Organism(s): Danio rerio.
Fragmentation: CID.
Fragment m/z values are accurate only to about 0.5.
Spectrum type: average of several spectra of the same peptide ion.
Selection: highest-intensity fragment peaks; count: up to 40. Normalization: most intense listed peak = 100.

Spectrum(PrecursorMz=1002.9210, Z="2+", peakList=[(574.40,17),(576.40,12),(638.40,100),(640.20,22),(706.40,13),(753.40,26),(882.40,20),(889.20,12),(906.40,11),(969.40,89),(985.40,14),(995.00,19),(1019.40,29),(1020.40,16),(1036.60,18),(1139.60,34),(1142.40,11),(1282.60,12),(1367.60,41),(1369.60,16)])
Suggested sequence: VYSENLC(+57.02)GLSEDPC(+57.02)M(+15.99)SK
Match probability: 90%
Also possible: nothing close
Formula: C81H129N21O32S3 | Matched intensity: 71% | Bonds covered: 6 of 16 | Order not shown by the fragments: V1-L6, G8-L9, P13-K17
Ions assigned: 576.40 = b5-NH3; 638.40 = y5; 706.40 = b6; 753.40 = y6; 882.40 = y7; 906.40 = b8-NH3; 969.40 = y8; 1036.60 = b9; 1139.60 = y10; 1282.60 = y11-NH3; 1367.60 = b12